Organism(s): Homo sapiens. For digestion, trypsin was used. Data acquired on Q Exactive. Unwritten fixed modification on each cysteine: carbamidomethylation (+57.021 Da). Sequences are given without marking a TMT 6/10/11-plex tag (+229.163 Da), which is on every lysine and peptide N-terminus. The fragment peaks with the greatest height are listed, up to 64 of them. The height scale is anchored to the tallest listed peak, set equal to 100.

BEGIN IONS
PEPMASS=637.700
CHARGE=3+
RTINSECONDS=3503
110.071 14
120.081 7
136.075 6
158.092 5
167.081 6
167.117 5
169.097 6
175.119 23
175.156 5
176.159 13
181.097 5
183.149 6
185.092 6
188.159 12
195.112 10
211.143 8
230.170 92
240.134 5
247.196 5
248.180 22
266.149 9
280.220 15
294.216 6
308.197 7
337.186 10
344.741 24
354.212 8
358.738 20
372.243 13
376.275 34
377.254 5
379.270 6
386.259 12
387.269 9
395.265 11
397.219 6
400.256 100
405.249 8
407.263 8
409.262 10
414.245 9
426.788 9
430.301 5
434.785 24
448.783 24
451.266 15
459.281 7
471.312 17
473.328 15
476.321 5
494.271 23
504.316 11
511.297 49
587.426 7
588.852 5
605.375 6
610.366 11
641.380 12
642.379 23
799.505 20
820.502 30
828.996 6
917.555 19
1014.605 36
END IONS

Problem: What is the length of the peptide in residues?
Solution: A total of 13 residues.

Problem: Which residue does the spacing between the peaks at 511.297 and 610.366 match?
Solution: The gap is 99.069, which matches valine (V), residue mass 99.068.

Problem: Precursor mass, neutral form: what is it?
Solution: Computed: 1910.078 Da. Method: (m/z − 1.00728) × 3.

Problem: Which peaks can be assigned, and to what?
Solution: 158.092 = y1-NH3 | 167.117 = int. PP-CO | 169.097 = int. PA | 175.119 = y1 | 183.149 = int. PL-CO | 195.112 = int. PP | 211.143 = int. PL | 230.170 = whole tag | 240.134 = int. PAA | 266.149 = int. PPA | 294.216 = b1²⁺ | 308.197 = int. PPL | 337.186 = int. PPAA | 358.738 = b2²⁺ | 397.219 = y4-NH3 | 400.256 = b3-H3PO4²⁺ | 405.249 = int. PPPL | 407.263 = int. PPLV | 414.245 = y4 | 448.783 = b4-H3PO4²⁺ | 459.281 = y9²⁺ | 494.271 = y5-NH3 | 504.316 = int. PPPLV | 511.297 = y5 | 587.426 = b1 | 610.366 = y6 | 799.505 = b3-H3PO4 | 820.502 = y8 | 917.555 = y9 | 1014.605 = y10

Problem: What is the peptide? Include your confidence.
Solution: KET(ph)PPPLVPPAAR (firm)

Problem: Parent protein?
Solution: Methylosome protein WDR77 (WDR77, Q9BQA1), residues 3 to 15.

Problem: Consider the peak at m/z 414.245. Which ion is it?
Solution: m/z: 414.245 | Ion: y4 | Description: the last 4 residues (PAAR), charge 1+